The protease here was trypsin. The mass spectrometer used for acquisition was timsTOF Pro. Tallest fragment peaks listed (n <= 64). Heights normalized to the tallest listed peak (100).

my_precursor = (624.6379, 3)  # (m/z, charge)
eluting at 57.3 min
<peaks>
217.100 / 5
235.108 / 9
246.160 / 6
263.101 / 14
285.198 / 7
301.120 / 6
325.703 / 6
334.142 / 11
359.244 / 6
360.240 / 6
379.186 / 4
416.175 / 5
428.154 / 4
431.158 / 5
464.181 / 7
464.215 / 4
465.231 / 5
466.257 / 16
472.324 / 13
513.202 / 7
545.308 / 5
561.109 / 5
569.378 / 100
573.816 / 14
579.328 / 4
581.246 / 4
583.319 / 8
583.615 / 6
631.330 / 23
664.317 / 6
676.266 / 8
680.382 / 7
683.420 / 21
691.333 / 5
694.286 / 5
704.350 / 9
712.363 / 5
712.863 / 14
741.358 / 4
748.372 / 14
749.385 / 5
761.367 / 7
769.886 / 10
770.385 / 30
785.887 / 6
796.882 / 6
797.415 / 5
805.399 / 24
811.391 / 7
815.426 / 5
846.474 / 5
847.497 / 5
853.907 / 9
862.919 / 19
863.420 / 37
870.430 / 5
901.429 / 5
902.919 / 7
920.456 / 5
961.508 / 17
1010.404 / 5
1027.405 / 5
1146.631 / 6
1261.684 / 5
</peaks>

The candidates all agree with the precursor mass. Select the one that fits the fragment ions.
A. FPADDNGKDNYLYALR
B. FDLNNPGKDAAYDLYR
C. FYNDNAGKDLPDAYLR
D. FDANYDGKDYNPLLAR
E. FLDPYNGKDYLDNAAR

Option D: FDANYDGKDYNPLLAR. Matched ions (b and y): 2 for A, 3 for B, 1 for C, 17 for D and 2 for E.

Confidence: 0.99
Explained peaks:
y5	569.378
y15^2+ M+1	863.420
y14^2+	805.399
y11^2+	631.330
y6	683.420
y15^2+	862.919
y8	961.508
y12^2+	712.863
b2	263.101
y10^2+	573.816
y4	472.324
b3	334.142
y13^2+	769.886
y12-NH3^2+	704.350
y15-H2O^2+	853.907
a2	235.108
y13-NH3^2+	761.367
int(DANY)	464.181
y3	359.244
y2	246.160
y10	1146.631
y14-NH3^2+	796.882
int(DGKD)	416.175
y9^2+	545.308
b4-NH3	431.158
y7	846.474
int(YDGK)	464.215